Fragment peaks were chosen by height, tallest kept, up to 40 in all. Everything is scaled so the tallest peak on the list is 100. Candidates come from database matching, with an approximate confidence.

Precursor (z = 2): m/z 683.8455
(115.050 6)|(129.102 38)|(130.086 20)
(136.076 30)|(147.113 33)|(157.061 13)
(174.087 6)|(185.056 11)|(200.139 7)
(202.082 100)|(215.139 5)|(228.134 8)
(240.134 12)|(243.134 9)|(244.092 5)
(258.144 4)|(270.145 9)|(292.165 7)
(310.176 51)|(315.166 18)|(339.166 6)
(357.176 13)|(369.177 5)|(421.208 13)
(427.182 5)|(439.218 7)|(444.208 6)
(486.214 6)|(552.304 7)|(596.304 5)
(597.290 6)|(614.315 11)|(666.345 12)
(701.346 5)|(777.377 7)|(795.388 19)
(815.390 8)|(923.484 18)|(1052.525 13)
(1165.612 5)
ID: SNLEKENLEYK
Confidence: high, 99%
Other contenders: nothing close
Mass error: -0.9 ppm
Share of listed intensity explained: 89%
Precursor neutral mass: 1365.676 Da
Residues whose order the peaks leave open: S1-N2
Peak annotations:
(115.050 6) [?]|(129.102 38) [y1-H2O]|(130.086 20) [y1-NH3]
(136.076 30) [Y immonium]|(147.113 33) [y1]|(157.061 13) [?]
(174.087 6) [a2]|(185.056 11) [b2-NH3]|(200.139 7) [internal NL-CO]
(202.082 100) [b2]|(215.139 5) [internal LE-CO]|(228.134 8) [internal NL]
(240.134 12) [internal EK-H2O]|(243.134 9) [internal LE]|(244.092 5) [internal EN]
(258.144 4) [internal EK]|(270.145 9) [?]|(292.165 7) [y2-H2O]
(310.176 51) [y2]|(315.166 18) [b3]|(339.166 6) [internal NLE-H2O]
(357.176 13) [internal NLE]|(369.177 5) [?]|(421.208 13) [y3-H2O]
(427.182 5) [b4-NH3]|(439.218 7) [y3]|(444.208 6) [b4]
(486.214 6) [?]|(552.304 7) [y4]|(596.304 5) [?]
(597.290 6) [?]|(614.315 11) [?]|(666.345 12) [y5]
(701.346 5) [b6]|(777.377 7) [y6-H2O]|(795.388 19) [y6]
(815.390 8) [b7]|(923.484 18) [y7]|(1052.525 13) [y8]
(1165.612 5) [y9]

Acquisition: Conditions of this sample: run type: standard. The experiment used HCD for fragmentation. These are synthetic peptides, not a digest.